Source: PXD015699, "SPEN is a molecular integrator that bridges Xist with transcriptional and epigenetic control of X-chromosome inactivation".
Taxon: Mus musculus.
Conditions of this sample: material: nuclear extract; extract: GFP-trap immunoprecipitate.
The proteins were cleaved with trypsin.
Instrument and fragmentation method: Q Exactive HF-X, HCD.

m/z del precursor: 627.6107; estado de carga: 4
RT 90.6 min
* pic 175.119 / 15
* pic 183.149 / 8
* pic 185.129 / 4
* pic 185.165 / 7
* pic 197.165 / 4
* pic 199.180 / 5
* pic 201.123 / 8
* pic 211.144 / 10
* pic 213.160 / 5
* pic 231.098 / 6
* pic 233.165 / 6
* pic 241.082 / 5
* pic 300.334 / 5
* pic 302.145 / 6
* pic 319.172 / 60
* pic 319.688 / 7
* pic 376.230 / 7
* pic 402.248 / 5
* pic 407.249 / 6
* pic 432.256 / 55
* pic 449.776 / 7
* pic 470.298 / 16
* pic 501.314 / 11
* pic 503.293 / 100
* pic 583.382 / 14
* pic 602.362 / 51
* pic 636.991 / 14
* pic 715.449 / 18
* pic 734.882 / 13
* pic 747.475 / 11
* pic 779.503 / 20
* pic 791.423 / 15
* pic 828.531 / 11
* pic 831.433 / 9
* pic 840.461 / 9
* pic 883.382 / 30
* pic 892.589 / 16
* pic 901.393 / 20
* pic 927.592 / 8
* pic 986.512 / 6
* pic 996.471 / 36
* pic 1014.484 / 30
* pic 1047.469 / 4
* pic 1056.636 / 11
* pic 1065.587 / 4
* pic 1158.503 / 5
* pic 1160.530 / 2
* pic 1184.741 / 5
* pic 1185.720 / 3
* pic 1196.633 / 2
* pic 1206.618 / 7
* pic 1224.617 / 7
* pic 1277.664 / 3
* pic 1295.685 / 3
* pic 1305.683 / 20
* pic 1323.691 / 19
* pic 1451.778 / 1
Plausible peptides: {"EEATRQGELPLVKEVLLVALGSR": "99%"}
PTMs: none; Elemental formula: C110H191N31O35; Error: +0.7 ppm; Bonds covered: 13 of 22; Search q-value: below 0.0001; Species: Mus musculus; Measured neutral mass: 2506.414 Da; Stretches of unproven order: E1-E8, P10-L11, G21-S22
Fragment ions: y1 at 175.119, internal LP-CO at 183.149, internal AL at 185.129, internal LV-CO at 185.165, internal LP at 211.144, internal LV at 213.160, a2 at 231.098, b2-H2O at 241.082, y3-NH3 at 302.145, y3 at 319.172, y4 at 432.256, internal LVKE at 470.298, y5 at 503.293, y6 at 602.362, y7 at 715.449, y14^2 at 747.475, y8 at 828.531, b15-H2O^2 at 831.433, b15^2 at 840.461, b8-H2O at 883.382, b8 at 901.393, y9 at 927.592, b9-H2O at 996.471, b9 at 1014.484, y10 at 1056.636, y11 at 1184.741, a11 at 1196.633, b11-H2O at 1206.618, b11 at 1224.617, b12-H2O at 1305.683, b12 at 1323.691, b13 at 1451.778